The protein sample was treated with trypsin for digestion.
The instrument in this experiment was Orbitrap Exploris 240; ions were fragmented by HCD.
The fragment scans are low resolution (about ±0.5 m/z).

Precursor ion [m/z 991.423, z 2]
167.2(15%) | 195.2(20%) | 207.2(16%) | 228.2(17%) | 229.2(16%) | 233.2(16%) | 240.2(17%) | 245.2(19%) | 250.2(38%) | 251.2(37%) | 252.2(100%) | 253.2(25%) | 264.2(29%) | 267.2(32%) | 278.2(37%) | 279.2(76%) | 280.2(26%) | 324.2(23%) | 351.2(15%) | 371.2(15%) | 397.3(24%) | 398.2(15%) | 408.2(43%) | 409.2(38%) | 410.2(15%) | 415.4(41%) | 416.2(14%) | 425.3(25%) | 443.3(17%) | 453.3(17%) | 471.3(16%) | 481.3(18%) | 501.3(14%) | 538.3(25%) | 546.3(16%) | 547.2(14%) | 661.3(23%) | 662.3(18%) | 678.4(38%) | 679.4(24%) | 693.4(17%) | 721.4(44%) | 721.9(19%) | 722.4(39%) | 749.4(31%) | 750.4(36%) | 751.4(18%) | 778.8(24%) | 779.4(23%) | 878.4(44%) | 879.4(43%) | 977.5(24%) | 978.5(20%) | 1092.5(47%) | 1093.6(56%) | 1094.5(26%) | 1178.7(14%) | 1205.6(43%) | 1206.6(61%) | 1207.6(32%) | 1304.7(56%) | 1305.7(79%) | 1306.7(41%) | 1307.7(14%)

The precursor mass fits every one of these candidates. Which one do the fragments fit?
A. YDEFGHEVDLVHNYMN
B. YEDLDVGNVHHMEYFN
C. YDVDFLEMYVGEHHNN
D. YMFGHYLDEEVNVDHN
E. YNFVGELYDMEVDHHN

A
b and y ions matched in the spectrum: 13 for A, 5 for B, 1 for C, 1 for D and 4 for E.

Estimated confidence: near certain, 99%
Fragment ions: y2 (264.2) | y5 (678.4) | b2 (279.2) | b3 (408.2) | b6 (749.4) | b7 (878.4) | b8 (977.5) | b9 (1092.5) | b10 (1205.6) | b11 (1304.7) | y5-NH3 (661.3) | a6 or b12²⁺ (721.4)